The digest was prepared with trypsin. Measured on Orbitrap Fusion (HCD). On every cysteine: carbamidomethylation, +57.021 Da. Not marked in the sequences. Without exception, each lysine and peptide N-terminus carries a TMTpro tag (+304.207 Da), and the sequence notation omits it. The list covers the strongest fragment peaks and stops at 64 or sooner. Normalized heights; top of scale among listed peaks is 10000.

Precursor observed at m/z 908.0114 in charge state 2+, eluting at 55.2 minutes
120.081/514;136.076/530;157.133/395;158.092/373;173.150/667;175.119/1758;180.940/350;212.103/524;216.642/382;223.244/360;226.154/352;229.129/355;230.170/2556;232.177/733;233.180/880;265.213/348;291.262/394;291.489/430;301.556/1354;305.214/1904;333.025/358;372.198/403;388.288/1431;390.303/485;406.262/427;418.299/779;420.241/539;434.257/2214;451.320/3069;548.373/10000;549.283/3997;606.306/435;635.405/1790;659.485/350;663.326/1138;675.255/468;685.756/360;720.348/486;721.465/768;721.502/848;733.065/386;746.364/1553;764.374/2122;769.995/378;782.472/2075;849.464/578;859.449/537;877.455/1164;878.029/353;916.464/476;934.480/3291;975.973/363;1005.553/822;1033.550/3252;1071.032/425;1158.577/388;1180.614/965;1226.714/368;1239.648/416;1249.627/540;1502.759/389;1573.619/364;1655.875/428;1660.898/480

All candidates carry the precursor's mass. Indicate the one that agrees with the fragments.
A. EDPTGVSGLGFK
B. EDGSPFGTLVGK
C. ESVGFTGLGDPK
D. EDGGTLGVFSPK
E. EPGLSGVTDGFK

EDGGTLGVFSPK, option D. Matches among the b and y ions: 3 for A, 4 for B, 3 for C, 13 for D and 2 for E.

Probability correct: 99%
Fragment ions: 120.08 imm F, 305.21 tag ion, 406.26 a1, 434.26 b1, 451.32 y1, 548.37 y2, 549.28 b2, 606.31 b3, 635.41 y3, 663.33 b4, 746.36 b5-H2O, 764.37 b5, 782.47 y4, 849.46 a6, 859.45 b6-H2O, 877.46 b6, 916.46 b7-H2O, 934.48 b7, 1005.55 a8, 1033.55 b8, 1180.61 b9, 1249.63 b10-H2O